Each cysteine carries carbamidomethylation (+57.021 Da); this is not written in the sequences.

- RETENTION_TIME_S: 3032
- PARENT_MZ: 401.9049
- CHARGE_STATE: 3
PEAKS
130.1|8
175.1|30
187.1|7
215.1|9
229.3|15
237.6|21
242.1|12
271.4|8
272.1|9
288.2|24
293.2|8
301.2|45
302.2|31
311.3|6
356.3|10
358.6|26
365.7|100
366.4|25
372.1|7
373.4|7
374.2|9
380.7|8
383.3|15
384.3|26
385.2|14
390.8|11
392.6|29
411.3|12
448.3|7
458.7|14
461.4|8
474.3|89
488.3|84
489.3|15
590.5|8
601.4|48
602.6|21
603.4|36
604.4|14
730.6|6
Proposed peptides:
1) RLFALEWIR	firm
PTMs: none | Theoretical neutral mass: 1202.6924 Da | Share of listed intensity explained: 64% | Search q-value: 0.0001 | Taxon: Trypanosoma brucei | Precursor neutral mass: 1202.693 Da | Residues the ladder does not order: R1-A4
What each peak is:
  175.1 y1+ +R
  288.2 y2+ +I
  474.3 y3+ +W
  237.6 y3++
  603.4 y4+ +E
  358.6 y5++ +L
  488.3 b4+
  601.4 b5+ +L
  301.2 b5++
  730.6 b6+ +E
  365.7 b6++
  242.1 a2+
  458.7 b7++ or y7-H2O++
  489.3 b4+ 13C
  604.4 y4+ 13C

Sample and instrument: Taxon: Trypanosoma brucei brucei TREU927. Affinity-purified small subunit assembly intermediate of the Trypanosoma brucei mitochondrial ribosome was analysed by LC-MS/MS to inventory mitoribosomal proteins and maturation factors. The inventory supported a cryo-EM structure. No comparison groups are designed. The sample: strain: TREU927; material: affinity-purified mitoribosomal small subunit assembly intermediate. Digestion enzyme: trypsin. Instrument used: LTQ Orbitrap Elite. MS2 resolution: low (0.5 m/z tolerance).